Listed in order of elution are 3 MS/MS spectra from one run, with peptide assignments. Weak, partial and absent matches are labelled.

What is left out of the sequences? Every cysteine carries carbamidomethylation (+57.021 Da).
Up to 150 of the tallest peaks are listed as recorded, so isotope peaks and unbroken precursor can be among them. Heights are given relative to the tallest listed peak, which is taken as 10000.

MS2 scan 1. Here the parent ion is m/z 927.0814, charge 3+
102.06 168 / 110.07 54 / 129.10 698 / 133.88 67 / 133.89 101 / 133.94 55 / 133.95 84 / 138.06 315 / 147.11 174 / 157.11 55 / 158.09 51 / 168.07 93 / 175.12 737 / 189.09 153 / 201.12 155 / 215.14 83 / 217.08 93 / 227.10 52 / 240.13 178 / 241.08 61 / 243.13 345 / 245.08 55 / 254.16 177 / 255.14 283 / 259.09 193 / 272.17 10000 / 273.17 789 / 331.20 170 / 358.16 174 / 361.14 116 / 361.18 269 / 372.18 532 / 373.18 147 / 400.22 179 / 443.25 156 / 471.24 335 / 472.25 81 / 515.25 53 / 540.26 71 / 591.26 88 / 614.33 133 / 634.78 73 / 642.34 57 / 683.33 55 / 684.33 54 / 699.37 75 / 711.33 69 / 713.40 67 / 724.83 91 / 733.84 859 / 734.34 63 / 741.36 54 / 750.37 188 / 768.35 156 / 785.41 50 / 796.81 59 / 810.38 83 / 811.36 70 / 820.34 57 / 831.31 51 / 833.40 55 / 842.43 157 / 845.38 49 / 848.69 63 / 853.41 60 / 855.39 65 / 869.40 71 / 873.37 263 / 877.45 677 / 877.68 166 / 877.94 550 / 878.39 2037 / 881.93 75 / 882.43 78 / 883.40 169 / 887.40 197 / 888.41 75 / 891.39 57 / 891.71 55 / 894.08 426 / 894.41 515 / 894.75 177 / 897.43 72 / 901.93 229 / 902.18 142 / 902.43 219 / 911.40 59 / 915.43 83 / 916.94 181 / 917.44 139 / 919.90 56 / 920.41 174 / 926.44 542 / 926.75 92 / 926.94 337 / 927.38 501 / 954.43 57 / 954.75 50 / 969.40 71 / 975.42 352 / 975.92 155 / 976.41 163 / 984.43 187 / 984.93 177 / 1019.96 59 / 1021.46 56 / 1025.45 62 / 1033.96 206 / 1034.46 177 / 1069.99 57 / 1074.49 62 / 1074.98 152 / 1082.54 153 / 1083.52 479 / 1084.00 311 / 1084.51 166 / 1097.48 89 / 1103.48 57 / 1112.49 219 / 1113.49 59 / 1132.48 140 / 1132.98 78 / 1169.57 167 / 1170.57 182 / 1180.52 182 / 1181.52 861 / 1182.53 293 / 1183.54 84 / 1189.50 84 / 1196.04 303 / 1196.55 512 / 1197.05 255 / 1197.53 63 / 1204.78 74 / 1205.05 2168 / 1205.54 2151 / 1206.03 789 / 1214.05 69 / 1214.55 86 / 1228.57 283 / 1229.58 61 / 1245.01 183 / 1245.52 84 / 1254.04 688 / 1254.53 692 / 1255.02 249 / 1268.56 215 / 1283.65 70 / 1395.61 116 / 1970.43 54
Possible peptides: {"SESGTDLREHS(+79.97)PSESEKEVVGADPR selected as M+1": "75%", "SESGTDLREHSPSES(+79.97)EKEVVGADPR selected as M+1": "5%"}
Localization is not certain.
Fragment annotation, assuming the first: 175.12 y1, 272.17 y2, 515.25 y5, 614.33 y6, 713.40 y7, 842.43 y8, 750.37 y14(2+), 217.08 b2, 361.14 b4, 975.42 b9, 1112.49 b10, 796.81 b14(2+), 1132.48 b20(2+), 1254.04 b23(2+), 157.11 y1-18, 158.09 y1-17, 254.16 y2-18, 255.14 y2-17, 1082.54 y10-17, 1169.57 y11-17, 741.36 y14-18(2+), 853.41 y16-98(2+), 1181.52 b11-98, 591.26 b11-98(2+), 831.31 b15-18(2+), 919.90 b17-98(2+), 984.43 b18-98(2+), 1033.96 b19-98(2+), 1083.52 b20-98(2+), 1205.05 b23-98(2+), 1245.01 b23-18(2+), 189.09 a2, 894.08 precursor-98(3+), 926.75 precursor(3+), 102.06 immonium E, 110.07 immonium H, 273.17 y2+i, 894.41 precursor-98(3+)+i, 894.75 precursor-98(3+)+2i, 920.41 b17-98(2+)+i, 984.93 b18-98(2+)+i, 1034.46 b19-98(2+)+i, 1113.49 b10+i, 1132.98 b20(2+)+i, 1170.57 y11-17+i, 1182.53 b11-98+i, 1183.54 b11-98+2i, 1205.54 b23-98(2+)+i, 1245.52 b23-18(2+)+i

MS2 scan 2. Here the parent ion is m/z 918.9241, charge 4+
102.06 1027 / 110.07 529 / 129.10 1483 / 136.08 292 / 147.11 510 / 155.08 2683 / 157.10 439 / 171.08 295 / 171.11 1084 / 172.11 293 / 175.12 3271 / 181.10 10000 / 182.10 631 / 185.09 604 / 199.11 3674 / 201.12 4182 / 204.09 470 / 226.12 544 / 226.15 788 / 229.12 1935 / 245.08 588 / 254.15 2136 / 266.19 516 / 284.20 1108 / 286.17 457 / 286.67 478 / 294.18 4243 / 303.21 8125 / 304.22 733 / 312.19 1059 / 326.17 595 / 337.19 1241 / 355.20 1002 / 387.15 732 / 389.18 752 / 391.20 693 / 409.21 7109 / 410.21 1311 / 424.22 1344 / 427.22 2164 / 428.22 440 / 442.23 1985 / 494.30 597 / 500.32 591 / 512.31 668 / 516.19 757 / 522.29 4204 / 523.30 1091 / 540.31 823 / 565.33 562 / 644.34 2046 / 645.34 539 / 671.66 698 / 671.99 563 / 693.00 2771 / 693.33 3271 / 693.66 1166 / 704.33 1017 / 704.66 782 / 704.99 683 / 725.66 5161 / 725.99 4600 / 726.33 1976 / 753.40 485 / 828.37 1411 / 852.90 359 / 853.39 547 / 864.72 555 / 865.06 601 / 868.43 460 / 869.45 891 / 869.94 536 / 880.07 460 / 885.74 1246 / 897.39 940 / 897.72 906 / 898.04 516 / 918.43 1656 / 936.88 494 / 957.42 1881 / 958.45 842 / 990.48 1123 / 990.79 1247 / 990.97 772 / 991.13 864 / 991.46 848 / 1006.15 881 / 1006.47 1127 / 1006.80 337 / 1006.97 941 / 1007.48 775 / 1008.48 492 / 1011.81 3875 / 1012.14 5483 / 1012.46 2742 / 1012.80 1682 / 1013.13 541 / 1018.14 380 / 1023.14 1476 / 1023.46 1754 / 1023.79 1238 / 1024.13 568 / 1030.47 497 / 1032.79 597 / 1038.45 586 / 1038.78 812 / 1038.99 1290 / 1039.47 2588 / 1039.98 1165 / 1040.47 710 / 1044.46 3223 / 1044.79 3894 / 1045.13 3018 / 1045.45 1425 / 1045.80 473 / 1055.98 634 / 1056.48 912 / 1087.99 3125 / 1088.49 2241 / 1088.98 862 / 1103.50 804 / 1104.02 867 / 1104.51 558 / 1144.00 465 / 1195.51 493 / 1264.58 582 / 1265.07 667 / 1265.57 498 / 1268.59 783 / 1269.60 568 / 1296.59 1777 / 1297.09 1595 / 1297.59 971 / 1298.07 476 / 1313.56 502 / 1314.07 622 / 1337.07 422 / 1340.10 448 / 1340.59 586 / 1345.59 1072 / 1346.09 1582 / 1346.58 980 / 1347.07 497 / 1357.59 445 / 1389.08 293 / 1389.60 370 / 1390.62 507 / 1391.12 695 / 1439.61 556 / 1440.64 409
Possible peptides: {"DLPTIPGVTSPSSDEPPM(+15.99)EASQSHLRNS(+79.97)PEDKR selected as M+2": "45%", "DLPTIPGVTSPSSDEPPM(+15.99)EAS(+79.97)QSHLRNSPEDKR selected as M+2": "20%", "DLPTIPGVTSPSSDEPPM(+15.99)EASQS(+79.97)HLRNSPEDKR selected as M+2": "20%"}
Localization is not certain.
Fragment annotation, assuming the first: 175.12 y1, 303.21 y2, 644.34 y5, 852.90 y14(2+), 1087.99 y18(2+), 725.66 y18(3+), 1345.59 y23(2+), 897.39 y23(3+), 1389.08 y24(2+), 1439.61 y25(2+), 1044.46 y28(3+), 229.12 b2, 326.17 b3, 427.22 b4, 540.31 b5, 868.43 y15-98(2+), 990.48 y17-98(2+), 1038.99 y18-98(2+), 1055.98 y18-64(2+), 1144.00 y19-17(2+), 1296.59 y23-98(2+), 1337.07 y23-17(2+), 1340.10 y24-98(2+), 1390.62 y25-98(2+), 409.21 b4-18, 522.29 b5-18, 201.12 a2, 512.31 a5, 918.43 precursor(4+), 129.10 internal-GV-28, 155.08 internal-PG, 157.10 internal-GV, 171.11 internal-PT-28, 181.10 internal-PT-18, 185.09 internal-SP, 199.11 internal-PT, 245.08 internal-DE, 254.15 internal-PGV, 294.18 internal-LPT-18, 312.19 internal-LPT, 355.20 internal-PGVT, 387.15 internal-PSSD, 442.23 internal-PGVTS, 516.19 internal-PSSDE, 565.33 internal-PTIPGV, 102.06 immonium E, 110.07 immonium H, 182.10 internal-PT-18+i, 304.22 y2+i, 410.21 b4-18+i, 428.22 b4+i, 523.30 b5-18+i, 645.34 y5+i, 725.99 y18(3+)+i, 726.33 y18(3+)+2i, 897.72 y23(3+)+i, 1044.79 y28(3+)+i, 1045.13 y28(3+)+2i, 1045.45 y28(3+)+3i, 1056.48 y18-64(2+)+i, 1088.49 y18(2+)+i, 1297.09 y23-98(2+)+i, 1297.59 y23-98(2+)+2i, 1346.09 y23(2+)+i, 1346.58 y23(2+)+2i, 1347.07 y23(2+)+3i, 1391.12 y25-98(2+)+i

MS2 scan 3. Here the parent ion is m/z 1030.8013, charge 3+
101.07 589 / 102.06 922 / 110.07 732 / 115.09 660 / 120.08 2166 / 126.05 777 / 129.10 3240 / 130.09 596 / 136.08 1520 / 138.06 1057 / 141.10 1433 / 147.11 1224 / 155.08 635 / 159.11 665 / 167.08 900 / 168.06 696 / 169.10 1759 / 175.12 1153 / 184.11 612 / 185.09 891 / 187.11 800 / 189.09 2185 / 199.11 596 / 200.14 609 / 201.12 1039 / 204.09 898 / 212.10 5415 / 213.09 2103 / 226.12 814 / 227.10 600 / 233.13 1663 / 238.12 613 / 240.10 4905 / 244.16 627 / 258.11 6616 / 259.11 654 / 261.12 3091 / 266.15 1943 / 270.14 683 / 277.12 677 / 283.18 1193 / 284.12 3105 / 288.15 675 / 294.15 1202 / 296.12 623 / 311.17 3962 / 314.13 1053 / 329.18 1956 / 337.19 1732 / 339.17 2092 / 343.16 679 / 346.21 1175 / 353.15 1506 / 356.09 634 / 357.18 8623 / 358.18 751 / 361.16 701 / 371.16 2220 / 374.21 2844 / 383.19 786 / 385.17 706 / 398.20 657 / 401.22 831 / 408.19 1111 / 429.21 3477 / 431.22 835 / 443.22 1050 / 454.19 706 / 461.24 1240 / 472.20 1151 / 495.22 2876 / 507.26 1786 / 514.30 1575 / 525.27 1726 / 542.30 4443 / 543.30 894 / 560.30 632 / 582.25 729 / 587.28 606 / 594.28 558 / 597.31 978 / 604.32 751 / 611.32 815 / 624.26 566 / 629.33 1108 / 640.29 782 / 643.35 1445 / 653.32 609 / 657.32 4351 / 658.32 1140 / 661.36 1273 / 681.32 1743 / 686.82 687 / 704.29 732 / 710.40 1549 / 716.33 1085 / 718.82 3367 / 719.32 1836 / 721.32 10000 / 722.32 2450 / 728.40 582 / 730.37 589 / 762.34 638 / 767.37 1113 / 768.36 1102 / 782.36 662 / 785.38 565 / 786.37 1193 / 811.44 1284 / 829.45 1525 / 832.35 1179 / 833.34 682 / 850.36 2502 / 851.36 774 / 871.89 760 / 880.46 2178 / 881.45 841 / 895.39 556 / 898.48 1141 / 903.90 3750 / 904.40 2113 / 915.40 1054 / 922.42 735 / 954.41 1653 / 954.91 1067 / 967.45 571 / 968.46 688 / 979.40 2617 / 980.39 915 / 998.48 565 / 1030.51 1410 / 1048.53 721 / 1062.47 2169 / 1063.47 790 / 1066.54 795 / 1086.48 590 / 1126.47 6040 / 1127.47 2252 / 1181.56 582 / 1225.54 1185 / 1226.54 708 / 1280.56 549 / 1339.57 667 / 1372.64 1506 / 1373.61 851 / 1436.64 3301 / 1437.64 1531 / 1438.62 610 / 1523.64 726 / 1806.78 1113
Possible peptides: {"STS(+79.97)VPAPYISVTPDASPNVFEEPESNM(+15.99)K selected as M+1": "50%", "STSVPAPYIS(+79.97)VTPDASPNVFEEPESNM(+15.99)K selected as M+1": "40%", "STSVPAPYISVT(+79.97)PDASPNVFEEPESNM(+15.99)K selected as M+1": "5%"}
Localization is not certain.
Fragment annotation, assuming the first: 147.11 y1, 294.15 y2, 408.19 y3, 495.22 y4, 624.26 y5, 721.32 y6, 361.16 y6(2+), 850.36 y7, 979.40 y8, 1126.47 y9, 1225.54 y10, 1339.57 y11, 1436.64 y12, 718.82 y12(2+), 762.34 y13(2+), 1806.78 y16, 903.90 y16(2+), 954.41 y17(2+), 189.09 b2, 356.09 b3, 129.10 y1-18, 130.09 y1-17, 277.12 y2-17, 431.22 y4-64, 657.32 y6-64, 704.29 y6-17, 832.35 y7-18, 833.34 y7-17, 915.40 y8-64, 1062.47 y9-64, 1372.64 y12-64, 871.89 y16-64(2+), 895.39 y16-17(2+), 922.42 y17-64(2+), 258.11 b3-98, 357.18 b4-98, 525.27 b6-98, 785.38 b8-98, 898.48 b9-98, 266.15 internal-PAP, 270.14 internal-SVT-18, 284.12 internal-PDA, 288.15 internal-SVT, 296.12 internal-TPD-18, 311.17 internal-PNV, 314.13 internal-TPD, 371.16 internal-PDAS, 374.21 internal-PYI, 385.17 internal-TPDA, 398.20 internal-SPNV, 429.21 internal-PAPY, 461.24 internal-PYIS, 542.30 internal-PAPYI, 560.30 internal-PYISV, 582.25 internal-PDASPN, 587.28 internal-PNVFE, 629.33 internal-PAPYIS, 661.36 internal-PYISVT, 716.33 internal-PNVFEE, 102.06 immonium E, 120.08 immonium F, 136.08 immonium Y, 259.11 b3-98+i, 358.18 b4-98+i, 543.30 internal-PAPYI+i, 658.32 y6-64+i, 719.32 y12(2+)+i, 722.32 y6+i, 851.36 y7+i, 904.40 y16(2+)+i, 954.91 y17(2+)+i, 1063.47 y9-64+i, 1127.47 y9+i, 1226.54 y10+i, 1437.64 y12+i

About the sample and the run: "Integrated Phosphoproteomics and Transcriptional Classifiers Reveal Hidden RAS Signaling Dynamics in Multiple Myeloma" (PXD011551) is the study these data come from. Species sampled: Homo sapiens. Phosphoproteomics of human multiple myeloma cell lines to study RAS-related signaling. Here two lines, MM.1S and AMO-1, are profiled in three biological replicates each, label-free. Recorded for this sample: health: multiple myeloma; strain: MM.1S; extract: phosphopeptide enrichment (Fe3+-IMAC). The sample was digested using trypsin. The peptide ions were fragmented by HCD; the mass spectrometer was Q Exactive Plus.